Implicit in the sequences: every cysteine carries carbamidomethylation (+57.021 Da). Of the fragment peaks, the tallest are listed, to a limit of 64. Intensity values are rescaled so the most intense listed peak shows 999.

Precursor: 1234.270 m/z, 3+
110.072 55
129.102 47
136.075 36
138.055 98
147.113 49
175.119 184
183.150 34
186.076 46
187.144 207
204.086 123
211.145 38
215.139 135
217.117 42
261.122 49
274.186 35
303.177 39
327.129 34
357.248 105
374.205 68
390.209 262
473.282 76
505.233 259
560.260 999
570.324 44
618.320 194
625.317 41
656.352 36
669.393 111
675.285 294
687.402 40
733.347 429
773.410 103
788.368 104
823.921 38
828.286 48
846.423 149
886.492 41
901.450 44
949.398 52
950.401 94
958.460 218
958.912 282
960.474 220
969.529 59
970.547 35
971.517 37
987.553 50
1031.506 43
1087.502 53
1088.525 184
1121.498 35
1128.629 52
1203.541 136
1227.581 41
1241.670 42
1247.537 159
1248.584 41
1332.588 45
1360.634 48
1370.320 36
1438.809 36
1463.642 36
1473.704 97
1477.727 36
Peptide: TLPYLVSNVIELLDVDPNDQEEDGANIDLDSQR at M+1
Match confidence: fairly confident, 85%
Modified residues: none
Chemical formula: C158H251N41O61
Monoisotopic mass: 3698.7799 Da
Bonds covered: 15 of 32
Source protein: 26S proteasome regulatory subunit 6A (PSMC3, P17980)
Organism: Homo sapiens
Precursor neutral mass: 3699.788 Da (M+1 peak)
Stretches of unproven order: T1-L2, P3-V6, S7-V9, I10-E21
Ion assignments:
- y1, 175.119
- y2, 303.177
- y3, 390.209
- y4, 505.233
- y5, 618.320
- y6, 733.347
- y7, 846.423
- y8, 960.474
- y9, 1031.506
- y10, 1088.525
- y11, 1203.541
- y12, 1332.588
- b2, 215.139
- b6, 687.402
- b9, 987.553
- y17-H2O++, 949.398
- b5-H2O, 570.324
- b6-H2O, 669.393
- b9-H2O, 969.529
- b13-NH3, 1438.809
- a2, 187.144
- int(LP-CO), 183.150
- int(LP), 211.145
- int(PY), 261.122
- int(DPN), 327.129
- int(LPY), 374.205
- imm. Y, 136.075

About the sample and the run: Taxon: Homo sapiens. Protein digestion was performed with trypsin. The experiment used HCD for fragmentation.